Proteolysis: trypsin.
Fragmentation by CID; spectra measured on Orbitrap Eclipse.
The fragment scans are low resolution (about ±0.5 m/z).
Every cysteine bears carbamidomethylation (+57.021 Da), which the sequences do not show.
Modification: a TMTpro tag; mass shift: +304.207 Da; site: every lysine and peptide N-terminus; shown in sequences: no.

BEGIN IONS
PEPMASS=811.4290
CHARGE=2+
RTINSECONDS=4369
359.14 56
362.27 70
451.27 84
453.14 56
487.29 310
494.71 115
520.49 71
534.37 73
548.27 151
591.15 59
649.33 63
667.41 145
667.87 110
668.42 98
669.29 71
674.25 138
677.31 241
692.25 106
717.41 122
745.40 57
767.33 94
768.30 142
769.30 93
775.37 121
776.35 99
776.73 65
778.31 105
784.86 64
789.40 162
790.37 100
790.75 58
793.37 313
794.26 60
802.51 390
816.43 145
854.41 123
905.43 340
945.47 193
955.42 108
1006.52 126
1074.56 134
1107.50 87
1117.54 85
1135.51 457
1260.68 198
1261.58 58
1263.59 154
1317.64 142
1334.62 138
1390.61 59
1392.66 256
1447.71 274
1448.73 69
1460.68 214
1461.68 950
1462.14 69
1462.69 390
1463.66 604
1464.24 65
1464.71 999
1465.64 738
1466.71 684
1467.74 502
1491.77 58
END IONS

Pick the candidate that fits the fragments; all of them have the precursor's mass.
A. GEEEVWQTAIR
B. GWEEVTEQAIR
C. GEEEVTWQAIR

B, sequence GWEEVTEQAIR. Matched b and y ions stand at 6 for A, 16 for B and 8 for C.

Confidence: 0.99
Annotated peaks: 1135.51 is b7, 802.51 is prec-H2O++, 905.43 is b5, 487.29 is y4, 1447.71 is b10, 677.31 is b3, 1260.68 is y10, 945.47 is y8, 1263.59 is b8, 548.27 is b2, 816.43 is y7, 1317.64 is b9-NH3, 1334.62 is b9, 1074.56 is y9, 1006.52 is b6, 717.41 is y6, 778.31 is a4, 1107.50 is a7, 1117.54 is b7-H2O, 362.27 is b1, 1448.73 is b10 M+1, 649.33 is a3, 1261.58 is y10 M+1